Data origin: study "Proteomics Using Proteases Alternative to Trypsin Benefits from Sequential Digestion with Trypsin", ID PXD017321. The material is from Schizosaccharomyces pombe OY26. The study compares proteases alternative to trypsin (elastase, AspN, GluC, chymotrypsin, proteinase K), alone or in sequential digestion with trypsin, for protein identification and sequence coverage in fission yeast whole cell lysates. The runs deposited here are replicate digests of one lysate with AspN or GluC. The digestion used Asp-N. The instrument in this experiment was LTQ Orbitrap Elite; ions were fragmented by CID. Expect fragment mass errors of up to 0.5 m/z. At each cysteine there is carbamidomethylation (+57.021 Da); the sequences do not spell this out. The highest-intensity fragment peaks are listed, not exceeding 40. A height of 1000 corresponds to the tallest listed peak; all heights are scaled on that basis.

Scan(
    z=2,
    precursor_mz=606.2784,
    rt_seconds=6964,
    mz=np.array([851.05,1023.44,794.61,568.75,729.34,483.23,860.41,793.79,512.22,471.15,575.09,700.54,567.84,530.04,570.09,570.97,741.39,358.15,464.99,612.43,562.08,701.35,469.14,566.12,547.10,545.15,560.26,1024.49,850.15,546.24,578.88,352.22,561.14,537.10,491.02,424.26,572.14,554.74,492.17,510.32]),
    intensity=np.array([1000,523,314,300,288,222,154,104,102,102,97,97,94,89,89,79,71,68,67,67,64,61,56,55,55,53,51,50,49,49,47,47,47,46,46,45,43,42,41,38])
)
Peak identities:
352.22	y_3 +YIG
483.23	y_4 +M
741.39	y_6 +EE
358.15	b_3 +DEL
471.15	b_4 +L
729.34	b_6 +EE
860.41	b_7 +M
1023.44	b_8 +Y
1024.49	b_8 M+1
Candidate: DELLEEMYIG, 99%
Modifications: none | Molecular formula: C53H82N10O20S | Calculated monoisotopic mass: 1210.5428 Da | Intensity explained: 31% | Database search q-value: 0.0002 | Neutral mass: 1210.542 Da | Order not fixed by the main ion series: D1-L3, I9-G10